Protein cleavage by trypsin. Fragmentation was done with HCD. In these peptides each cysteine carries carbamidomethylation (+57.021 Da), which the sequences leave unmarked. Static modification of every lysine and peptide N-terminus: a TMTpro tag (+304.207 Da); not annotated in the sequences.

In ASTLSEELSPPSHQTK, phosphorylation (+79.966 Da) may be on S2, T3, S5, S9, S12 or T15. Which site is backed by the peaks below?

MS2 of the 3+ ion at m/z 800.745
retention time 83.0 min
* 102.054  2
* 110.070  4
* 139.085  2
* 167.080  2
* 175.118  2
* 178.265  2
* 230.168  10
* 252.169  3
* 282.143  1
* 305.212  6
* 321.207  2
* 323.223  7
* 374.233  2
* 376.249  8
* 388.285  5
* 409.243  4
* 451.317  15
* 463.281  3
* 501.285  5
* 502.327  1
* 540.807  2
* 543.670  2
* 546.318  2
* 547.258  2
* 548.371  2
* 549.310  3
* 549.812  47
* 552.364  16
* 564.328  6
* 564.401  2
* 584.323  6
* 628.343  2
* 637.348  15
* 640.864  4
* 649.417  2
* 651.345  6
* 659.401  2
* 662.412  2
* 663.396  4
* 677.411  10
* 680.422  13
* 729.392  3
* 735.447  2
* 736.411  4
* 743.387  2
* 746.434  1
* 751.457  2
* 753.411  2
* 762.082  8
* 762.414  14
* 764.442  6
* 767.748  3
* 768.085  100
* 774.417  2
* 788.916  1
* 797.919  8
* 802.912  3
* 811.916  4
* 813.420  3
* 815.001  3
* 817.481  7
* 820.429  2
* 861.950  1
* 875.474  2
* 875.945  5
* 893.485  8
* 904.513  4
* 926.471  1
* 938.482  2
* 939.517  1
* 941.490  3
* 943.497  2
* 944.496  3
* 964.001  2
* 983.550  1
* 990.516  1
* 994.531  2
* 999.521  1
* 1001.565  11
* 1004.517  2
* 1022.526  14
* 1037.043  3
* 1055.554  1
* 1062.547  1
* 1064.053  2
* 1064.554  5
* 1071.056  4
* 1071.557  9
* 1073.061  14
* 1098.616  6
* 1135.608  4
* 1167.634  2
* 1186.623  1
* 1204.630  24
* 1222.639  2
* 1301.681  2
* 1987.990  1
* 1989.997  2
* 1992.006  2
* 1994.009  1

Ion(s) y7++ at 549.812, y6+ at 1001.565 and y7+ at 1098.616: match for S9, no match for S12. Looking at b5+ at 764.442, b6+ at 893.485 and b7+ at 1022.526, the match is with S9, not with S5. Looking at b4+ at 677.411, b6+ at 893.485 and b7+ at 1022.526, the match is with S9, not with T3. The modification is assigned to S9: ASTLSEELS[+79.9663]PPSHQTK.

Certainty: 0.99
Peak annotations:
precursor-H3PO4+++	768.09
y7++	549.81
b9-H3PO4+	1204.63
y2+	552.36
y1+	451.32
b7+	1022.53
y3+	680.42
y6+	1001.57
b4+	677.41
b6+	893.49
b1+	376.25
y4+	817.48
cleaved tag	305.21
y7+	1098.62
b5+	764.44
b3+	564.33
y8-H3PO4++	584.32
b14-H3PO4++	875.95
y6++	501.29
b13-H3PO4++	811.92
y3-NH3+	663.40
imm. H	110.07
y5+	904.51
y9-H3PO4++	640.86
b8+	1135.61
y4++	409.24
y12-H3PO4++	813.42
b2+	463.28
b6-H2O+	875.47
y7-H2O++	540.81
y15-H3PO4++	964.00
y8-H3PO4+	1167.63
a4+	649.42
b3-H2O+	546.32
a7+	994.53
y3-H2O+	662.41
b10-H3PO4+	1301.68
imm. E	102.05
internal PPSHQ	547.26
b7-H2O+	1004.52
b4-H2O+	659.40
b5-H2O+	746.43
y6-H2O+	983.55
internal PPS	282.14
b15-H3PO4++	926.47